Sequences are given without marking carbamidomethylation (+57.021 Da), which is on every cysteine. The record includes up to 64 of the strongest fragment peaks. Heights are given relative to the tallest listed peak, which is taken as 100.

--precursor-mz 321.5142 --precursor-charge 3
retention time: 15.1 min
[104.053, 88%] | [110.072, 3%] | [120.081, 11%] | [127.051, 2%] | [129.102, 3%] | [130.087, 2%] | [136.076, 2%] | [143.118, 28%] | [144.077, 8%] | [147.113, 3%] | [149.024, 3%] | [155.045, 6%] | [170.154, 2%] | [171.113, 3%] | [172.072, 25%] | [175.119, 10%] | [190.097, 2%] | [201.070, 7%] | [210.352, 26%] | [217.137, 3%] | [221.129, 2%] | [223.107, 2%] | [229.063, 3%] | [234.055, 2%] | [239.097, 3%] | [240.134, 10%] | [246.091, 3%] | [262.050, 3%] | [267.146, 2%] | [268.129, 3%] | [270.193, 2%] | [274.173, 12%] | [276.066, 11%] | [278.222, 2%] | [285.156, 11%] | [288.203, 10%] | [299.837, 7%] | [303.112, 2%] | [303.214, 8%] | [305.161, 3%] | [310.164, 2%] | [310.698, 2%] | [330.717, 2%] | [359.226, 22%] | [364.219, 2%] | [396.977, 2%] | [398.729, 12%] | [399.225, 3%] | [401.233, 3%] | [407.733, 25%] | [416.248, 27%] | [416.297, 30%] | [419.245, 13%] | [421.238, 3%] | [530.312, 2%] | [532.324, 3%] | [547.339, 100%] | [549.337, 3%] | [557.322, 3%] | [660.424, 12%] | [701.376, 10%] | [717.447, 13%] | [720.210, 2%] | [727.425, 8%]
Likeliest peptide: MNGIMLRK, 99%
Molecular formula: C40H75N13O10S2 | Theoretical neutral mass: 961.5201 Da | Precursor mass error: +0.7 ppm | Intensity explained: 68% | Backbone bonds with an ion: 7 of 7 | Protein match: Glucocorticoid modulatory element-binding protein 2 (GMEB2, Q9UKD1) | Position in protein: 148-155 | Protein's organism: Homo sapiens | Measured neutral mass: 961.521 Da
Peaks accounted for:
104.053 → immonium M
129.102 → y1-H2O+
130.087 → y1-NH3+
143.118 → int GI-CO
144.077 → int NG-CO
147.113 → y1+
171.113 → int GI
172.072 → int NG
229.063 → b2-NH3+
246.091 → b2+
270.193 → int LR
274.173 → y4++
285.156 → int NGI
303.112 → b3+
303.214 → y2+
330.717 → y5++
359.226 → y6++
401.233 → int MLR
407.733 → y7-NH3++
416.248 → y7++
416.297 → y3+
530.312 → y4-NH3+
547.339 → y4+
660.424 → y5+
717.447 → y6+

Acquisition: This sample is of Homo sapiens origin. The sample: strain: U2OS; material: cells; method: Q Exactive HF; fraction: F6. The proteins were cleaved with trypsin. The experiment used HCD for fragmentation.